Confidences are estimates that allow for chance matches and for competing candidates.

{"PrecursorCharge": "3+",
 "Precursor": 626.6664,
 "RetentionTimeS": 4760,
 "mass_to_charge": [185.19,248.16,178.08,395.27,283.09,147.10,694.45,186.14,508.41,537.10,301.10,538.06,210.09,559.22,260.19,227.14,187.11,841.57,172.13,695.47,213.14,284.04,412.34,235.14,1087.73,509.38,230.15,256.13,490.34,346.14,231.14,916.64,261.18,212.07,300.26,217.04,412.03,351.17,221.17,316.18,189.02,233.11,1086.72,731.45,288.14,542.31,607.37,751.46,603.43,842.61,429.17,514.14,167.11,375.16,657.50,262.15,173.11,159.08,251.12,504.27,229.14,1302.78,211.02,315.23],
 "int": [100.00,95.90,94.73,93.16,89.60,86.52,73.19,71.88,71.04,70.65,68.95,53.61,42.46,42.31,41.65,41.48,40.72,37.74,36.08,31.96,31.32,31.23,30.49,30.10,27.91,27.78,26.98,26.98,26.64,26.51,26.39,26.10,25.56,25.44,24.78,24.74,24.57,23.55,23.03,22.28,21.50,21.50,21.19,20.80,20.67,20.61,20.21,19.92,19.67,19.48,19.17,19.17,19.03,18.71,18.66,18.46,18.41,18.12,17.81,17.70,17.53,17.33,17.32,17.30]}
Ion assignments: 147.10 -> y1 | 260.19 -> y2 | 375.16 -> y3 | 490.34 -> y4 | 603.43 -> y5 | 731.45 -> y6 | 916.64 -> y7 | 1086.72 -> y9 | 1302.78 -> y11 | 213.14 -> b2 | 429.17 -> b4 | 185.19 -> a2 | 300.26 -> a3
Candidate peptides:
- VLDTFSEGLK[Carbamidomethyl]QLDDLK (confidence 70%)
- VLDTFSE[Carbamidomethyl]GLKQLDDLK (confidence 15%)
The fragments leave the site open.
Measured neutral mass: 1876.977 Da

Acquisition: Cleavage enzyme: trypsin. Acquired with HCD fragmentation. Expect fragment mass errors of up to 0.5 m/z.